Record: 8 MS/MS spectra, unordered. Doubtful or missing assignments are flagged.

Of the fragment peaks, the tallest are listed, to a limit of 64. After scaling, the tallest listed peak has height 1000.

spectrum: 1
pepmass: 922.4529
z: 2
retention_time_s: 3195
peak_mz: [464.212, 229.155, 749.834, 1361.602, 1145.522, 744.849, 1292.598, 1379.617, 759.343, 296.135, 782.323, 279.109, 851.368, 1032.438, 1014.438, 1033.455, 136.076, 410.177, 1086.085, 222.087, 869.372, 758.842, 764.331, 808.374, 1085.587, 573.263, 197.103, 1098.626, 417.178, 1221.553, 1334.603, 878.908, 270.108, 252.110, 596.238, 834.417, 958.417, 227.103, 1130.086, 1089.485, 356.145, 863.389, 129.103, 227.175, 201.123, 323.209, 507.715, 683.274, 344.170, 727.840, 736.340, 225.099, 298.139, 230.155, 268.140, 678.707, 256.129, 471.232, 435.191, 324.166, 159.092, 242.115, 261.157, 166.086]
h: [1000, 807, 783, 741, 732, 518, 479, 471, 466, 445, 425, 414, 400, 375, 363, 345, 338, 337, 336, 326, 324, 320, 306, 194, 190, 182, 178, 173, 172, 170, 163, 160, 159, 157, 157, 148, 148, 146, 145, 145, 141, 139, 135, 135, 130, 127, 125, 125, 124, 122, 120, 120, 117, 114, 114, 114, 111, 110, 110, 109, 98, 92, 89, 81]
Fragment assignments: 229.155 (y2 +PL), 296.135 (b2 +TH[+57.0215]), 410.177 (b3 +N), 596.238 (b5 +GE), 683.274 (b6 +S), 869.372 (b8 +VS), 435.191 (b8^2), 1032.438 (b9 +Y), 1145.522 (b10 +L), 573.263 (b10^2), 1292.598 (b11 +F), 1379.617 (b12 +S), 758.842 (b13^2 +H), 808.374 (b14^2 +V), 764.331 (b7-18), 851.368 (b8-18), 507.715 (b9-18^2), 1361.602 (b12-18), 749.834 (b13-18^2), 268.140 (a2), 197.103 (internal SH-28), 225.099 (internal SH), 261.157 (internal LF), 324.166 (internal SHV), 471.232 (internal FSHV), 136.076 (imm Y), 759.343 (b13^2 M+1)
Candidate peptides:
  TH[+57.0215]NGESVSYLFSHVPL (60%)
  [+57.0215]-THNGESVSYLFSHVPL (10%)
The peaks do not settle the modification site.
Measured neutral mass: 1842.891 Da

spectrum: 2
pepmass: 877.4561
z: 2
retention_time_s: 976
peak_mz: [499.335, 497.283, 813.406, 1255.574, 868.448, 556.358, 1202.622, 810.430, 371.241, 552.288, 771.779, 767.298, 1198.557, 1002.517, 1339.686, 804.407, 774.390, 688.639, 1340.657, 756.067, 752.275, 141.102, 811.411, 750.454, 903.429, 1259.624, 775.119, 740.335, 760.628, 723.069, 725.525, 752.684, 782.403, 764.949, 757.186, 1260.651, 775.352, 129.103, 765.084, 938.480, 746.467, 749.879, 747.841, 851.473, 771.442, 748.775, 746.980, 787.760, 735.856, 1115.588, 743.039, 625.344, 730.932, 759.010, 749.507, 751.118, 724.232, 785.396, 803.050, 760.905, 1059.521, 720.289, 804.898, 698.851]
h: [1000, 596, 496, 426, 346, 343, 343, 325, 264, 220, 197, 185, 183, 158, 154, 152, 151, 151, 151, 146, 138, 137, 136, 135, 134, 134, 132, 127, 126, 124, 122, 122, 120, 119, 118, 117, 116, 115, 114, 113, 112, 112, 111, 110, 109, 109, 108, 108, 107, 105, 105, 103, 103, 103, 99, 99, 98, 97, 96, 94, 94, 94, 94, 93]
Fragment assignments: 499.335 (y4), 774.390 (y6 +C[+57.0215]D), 903.429 (y7 +E), 1115.588 (y9 +IV), 1202.622 (y10 +S), 698.851 (y11^2 +H[+57.0215]), 813.406 (y14^2 +ASA), 552.288 (b5), 851.473 (b8 +SIV), 1255.574 (b11 +EC[+57.0215]D), 804.407 (b14^2 +PVR), 129.103 (y1-18), 804.898 (y14-17^2), 868.448 (prec-18^2)
Candidate peptides:
  KASAH[+57.0215]SIVEC[+57.0215]DPVRK (65%)
Measured neutral mass: 1752.898 Da

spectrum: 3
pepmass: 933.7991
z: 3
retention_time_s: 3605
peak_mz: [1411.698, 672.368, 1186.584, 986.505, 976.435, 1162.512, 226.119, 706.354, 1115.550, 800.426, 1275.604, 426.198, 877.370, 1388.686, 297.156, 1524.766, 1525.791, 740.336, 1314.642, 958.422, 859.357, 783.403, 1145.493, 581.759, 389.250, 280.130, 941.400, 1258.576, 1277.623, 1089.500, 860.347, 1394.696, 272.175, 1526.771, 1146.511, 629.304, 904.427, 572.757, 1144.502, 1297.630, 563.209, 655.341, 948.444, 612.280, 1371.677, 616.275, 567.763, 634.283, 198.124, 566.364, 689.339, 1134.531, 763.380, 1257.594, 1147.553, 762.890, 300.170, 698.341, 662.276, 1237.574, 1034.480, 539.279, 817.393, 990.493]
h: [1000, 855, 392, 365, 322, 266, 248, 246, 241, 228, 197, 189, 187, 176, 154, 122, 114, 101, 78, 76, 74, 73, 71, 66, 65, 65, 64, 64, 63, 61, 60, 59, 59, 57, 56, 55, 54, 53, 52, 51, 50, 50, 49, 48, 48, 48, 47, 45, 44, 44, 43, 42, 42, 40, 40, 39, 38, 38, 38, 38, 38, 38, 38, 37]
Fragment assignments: 389.250 (y3 +TLR), 672.368 (y6 +PGE), 800.426 (y7 +Q), 986.505 (y8 +W), 1115.550 (y9 +E), 1186.584 (y10 +A), 1314.642 (y11 +Q), 1411.698 (y12 +P), 706.354 (y12^2), 1524.766 (y13 +L), 762.890 (y13^2), 634.283 (b5), 877.370 (b7 +QD), 976.435 (b8 +V), 1162.512 (b9 +W), 581.759 (b9^2), 1275.604 (b10 +I), 1388.686 (b11 +L), 655.341 (y6-17), 783.403 (y7-17), 297.156 (b2-18), 616.275 (b5-18), 859.357 (b7-18), 860.347 (b7-17), 958.422 (b8-18), 1144.502 (b9-18), 1145.493 (b9-17), 572.757 (b9-18^2), 1257.594 (b10-18), 1258.576 (b10-17), 629.304 (b10-18^2), 948.444 (a8), 198.124 (internal PQ-28), 226.119 (internal PQ), 272.175 (internal WI-28), 300.170 (internal WI), 426.198 (internal PQAE), 612.280 (internal PQAEW), 740.336 (internal PQAEWQ)
Candidate peptides:
  [+57.0215]-EKFGDQDVWILPQAEWQPGETLR (35%)
  EK[+57.0215]FGDQDVWILPQAEWQPGETLR (25%)
  E[+57.0215]KFGDQDVWILPQAEWQPGETLR (10%)
The peaks do not settle the modification site.
Measured neutral mass: 2798.375 Da

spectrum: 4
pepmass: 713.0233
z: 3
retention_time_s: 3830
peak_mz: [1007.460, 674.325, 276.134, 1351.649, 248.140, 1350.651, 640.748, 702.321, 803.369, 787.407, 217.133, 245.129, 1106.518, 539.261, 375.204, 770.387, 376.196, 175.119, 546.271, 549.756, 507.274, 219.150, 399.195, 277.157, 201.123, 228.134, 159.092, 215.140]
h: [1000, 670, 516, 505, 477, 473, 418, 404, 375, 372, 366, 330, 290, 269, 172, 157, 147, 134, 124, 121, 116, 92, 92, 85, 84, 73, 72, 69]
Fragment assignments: 175.119 (y1 +R), 376.196 (y3 +SN), 539.261 (y4 +Y), 702.321 (y5 +Y), 803.369 (y6 +T), 1007.460 (y8 +GF), 1106.518 (y9 +V), 1350.651 (y11 +PF), 276.134 (b2 +[+57.0215]-AF), 375.204 (b3 +V), 546.271 (b5 +GN), 674.325 (b6 +Q), 787.407 (b7 +L), 770.387 (b7-17), 248.140 (a2), 217.133 (internal PF-28), 245.129 (internal PF), 1351.649 (y11 M+1)
Candidate peptides:
  [+57.0215]-AFVGNQLPFVGFTYYSNR (70%)
Measured neutral mass: 2136.048 Da

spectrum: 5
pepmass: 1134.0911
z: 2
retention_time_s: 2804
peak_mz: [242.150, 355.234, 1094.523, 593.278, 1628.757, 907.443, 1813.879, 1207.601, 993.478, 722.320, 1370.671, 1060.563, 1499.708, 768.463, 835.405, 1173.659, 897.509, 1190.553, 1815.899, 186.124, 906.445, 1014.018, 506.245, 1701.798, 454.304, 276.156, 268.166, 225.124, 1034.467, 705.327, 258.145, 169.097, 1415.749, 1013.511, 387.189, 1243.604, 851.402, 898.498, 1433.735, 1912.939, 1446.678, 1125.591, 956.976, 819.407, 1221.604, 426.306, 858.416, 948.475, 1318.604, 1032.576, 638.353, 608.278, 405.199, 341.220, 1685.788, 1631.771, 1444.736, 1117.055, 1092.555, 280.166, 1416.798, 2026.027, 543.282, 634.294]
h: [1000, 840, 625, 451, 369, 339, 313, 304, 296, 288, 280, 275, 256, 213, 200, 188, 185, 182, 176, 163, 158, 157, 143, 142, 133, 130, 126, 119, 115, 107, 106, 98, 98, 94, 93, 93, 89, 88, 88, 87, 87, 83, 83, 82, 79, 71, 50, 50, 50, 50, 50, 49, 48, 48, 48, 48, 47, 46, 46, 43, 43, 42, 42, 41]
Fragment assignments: 276.156 (y2 +EK), 405.199 (y3 +E), 506.245 (y4 +T), 593.278 (y5 +S), 722.320 (y6 +E), 835.405 (y7 +L), 906.445 (y8 +A), 993.478 (y9 +S), 1094.523 (y10 +T), 1207.601 (y11 +I), 1370.671 (y12 +Y), 1499.708 (y13 +E), 1628.757 (y14 +E), 1813.879 (y15 +K[+57.0215]), 907.443 (y15^2), 1912.939 (y16 +V), 956.976 (y16^2), 2026.027 (y17 +L), 1013.511 (y17^2), 242.150 (b2 +LQ), 355.234 (b3 +L), 454.304 (b4 +V), 768.463 (b6 +K[+57.0215]E), 897.509 (b7 +E), 1060.563 (b8 +Y), 1173.659 (b9 +I), 258.145 (y2-18), 387.189 (y3-18), 225.124 (b2-17), 1415.749 (b12-17), 426.306 (a4), 1032.576 (a8), 341.220 (internal QLV), 543.282 (internal VK[+57.0215]EE), 1014.018 (y17^2 M+1)
Candidate peptides:
  LQLVK[+57.0215]EEYITSALESTEEK (65%)
  LQLVKE[+57.0215]EYITSALESTEEK (10%)
The peaks do not settle the modification site.
Measured neutral mass: 2266.168 Da

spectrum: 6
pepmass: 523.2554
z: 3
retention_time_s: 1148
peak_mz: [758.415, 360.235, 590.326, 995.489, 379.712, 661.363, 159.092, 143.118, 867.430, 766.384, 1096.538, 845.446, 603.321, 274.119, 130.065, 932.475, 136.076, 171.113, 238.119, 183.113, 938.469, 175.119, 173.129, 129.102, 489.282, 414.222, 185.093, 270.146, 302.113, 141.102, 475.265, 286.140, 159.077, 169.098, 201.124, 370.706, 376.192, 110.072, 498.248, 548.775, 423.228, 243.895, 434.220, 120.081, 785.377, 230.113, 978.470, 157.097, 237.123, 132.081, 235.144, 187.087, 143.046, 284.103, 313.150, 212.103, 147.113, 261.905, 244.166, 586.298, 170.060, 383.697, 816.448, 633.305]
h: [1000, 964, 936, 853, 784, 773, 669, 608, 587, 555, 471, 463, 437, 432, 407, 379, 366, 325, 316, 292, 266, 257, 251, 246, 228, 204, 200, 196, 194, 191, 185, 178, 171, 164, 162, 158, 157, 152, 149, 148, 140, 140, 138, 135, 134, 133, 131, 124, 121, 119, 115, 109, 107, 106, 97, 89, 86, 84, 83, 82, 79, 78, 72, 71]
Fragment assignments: 175.119 (y1 +R), 360.235 (y2 +K[+57.0215]), 475.265 (y3 +D), 603.321 (y4 +Q), 766.384 (y5 +Y), 383.697 (y5^2), 867.430 (y6 +T), 434.220 (y6^2), 938.469 (y7 +A), 995.489 (y8 +G), 498.248 (y8^2), 1096.538 (y9 +T), 548.775 (y9^2), 171.113 (b2 +VA), 286.140 (b3 +D), 586.298 (y4-17), 978.470 (y8-17), 633.305 (y10-17^2), 143.118 (a2), 159.077 (internal TG), 212.103 (internal TGA-18), 230.113 (internal TGA), 274.119 (internal DW-28), 302.113 (internal DW), 136.076 (imm Y), 159.092 (imm W)
Candidate peptides:
  VADWTGATYQDK[+57.0215]R (75%)
Measured neutral mass: 1566.744 Da

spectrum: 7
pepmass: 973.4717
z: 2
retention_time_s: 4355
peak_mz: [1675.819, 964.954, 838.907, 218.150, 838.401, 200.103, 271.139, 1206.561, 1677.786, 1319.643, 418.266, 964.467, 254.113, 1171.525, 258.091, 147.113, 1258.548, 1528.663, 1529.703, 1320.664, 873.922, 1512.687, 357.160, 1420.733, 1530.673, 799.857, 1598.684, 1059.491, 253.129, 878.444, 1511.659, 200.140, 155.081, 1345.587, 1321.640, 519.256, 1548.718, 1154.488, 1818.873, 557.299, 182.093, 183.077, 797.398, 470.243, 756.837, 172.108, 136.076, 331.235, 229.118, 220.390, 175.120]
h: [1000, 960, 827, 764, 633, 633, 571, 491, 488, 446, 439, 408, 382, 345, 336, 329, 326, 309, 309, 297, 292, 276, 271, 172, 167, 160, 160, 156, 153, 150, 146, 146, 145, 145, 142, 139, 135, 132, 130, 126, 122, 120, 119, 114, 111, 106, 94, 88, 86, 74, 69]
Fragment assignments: 147.113 (y1 +K), 218.150 (y2 +A), 331.235 (y3 +I), 418.266 (y4 +S), 797.398 (y7 +E[+21.9819]LD), 1059.491 (y9 +FD), 1206.561 (y10 +F), 1319.643 (y11 +L), 1675.819 (y14 +PC[+57.0215]V), 838.401 (y14^2), 873.922 (y15^2 +A), 200.103 (b2 +QA), 271.139 (b3 +A), 1528.663 (b13), 200.140 (y2-18), 182.093 (b2-18), 183.077 (b2-17), 253.129 (b3-18), 254.113 (b3-17), 1511.659 (b13-17), 1598.684 (b14-17), 172.108 (a2), 964.467 (prec-18^2), 964.954 (prec-17^2), 229.118 (internal LD), 258.091 (internal PC[+57.0215]), 357.160 (internal PC[+57.0215]V), 470.243 (internal PC[+57.0215]VL), 838.907 (y14^2 M+1)
Candidate peptides:
  QAAPC[+57.0215]VLFFDELDSIAK + a sodium ion in place of a proton (+21.982 Da) (site open) (90%)
Measured neutral mass: 1944.929 Da

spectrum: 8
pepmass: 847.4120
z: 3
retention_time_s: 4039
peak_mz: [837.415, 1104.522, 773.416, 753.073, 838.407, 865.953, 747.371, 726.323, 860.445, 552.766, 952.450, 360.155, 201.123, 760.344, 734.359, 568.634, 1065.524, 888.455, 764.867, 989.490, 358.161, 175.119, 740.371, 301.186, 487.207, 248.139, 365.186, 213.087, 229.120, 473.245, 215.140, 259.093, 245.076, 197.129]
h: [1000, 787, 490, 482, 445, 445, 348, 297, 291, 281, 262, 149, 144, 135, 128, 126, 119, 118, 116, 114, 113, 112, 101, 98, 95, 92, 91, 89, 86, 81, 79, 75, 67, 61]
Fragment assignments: 365.186 (y3 +M[+15.9949]AK), 740.371 (y6 +DFI), 837.415 (y7 +P), 952.450 (y8 +D), 1065.524 (y9 +L), 747.371 (b6), 860.445 (b7 +I), 989.490 (b8 +E), 1104.522 (b9 +D), 552.766 (b9^2), 201.123 (y2-17), 301.186 (y3-64), 773.416 (y7-64), 248.139 (a2), 213.087 (internal DP), 229.120 (internal DI), 245.076 (internal ED), 259.093 (internal EE), 358.161 (internal DIE), 360.155 (internal PDF), 487.207 (internal EDLE)
Candidate peptides:
  [+57.0215]-AFKDIDIEDLEELDPDFIM[+15.9949]AK (20%)
  AFK[+57.0215]DIDIEDLEELDPDFIM[+15.9949]AK (10%)
The peaks do not settle the modification site.
Measured neutral mass: 2539.214 Da

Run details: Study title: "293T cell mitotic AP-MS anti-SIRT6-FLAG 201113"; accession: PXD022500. Origin (species): Homo sapiens. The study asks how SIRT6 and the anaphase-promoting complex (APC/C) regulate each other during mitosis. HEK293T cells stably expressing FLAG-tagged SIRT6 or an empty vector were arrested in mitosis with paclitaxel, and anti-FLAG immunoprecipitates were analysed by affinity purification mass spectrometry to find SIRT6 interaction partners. Sample conditions: strain: HEK293T; material: cells; treatment: paclitaxel (mitotic arrest); time: mitosis; medium: DMEM with 10% fetal bovine serum; extract: anti-FLAG immunoprecipitation, in-gel digest. Digested with trypsin. Peptides were fragmented with HCD and the spectra were recorded on Q Exactive HF.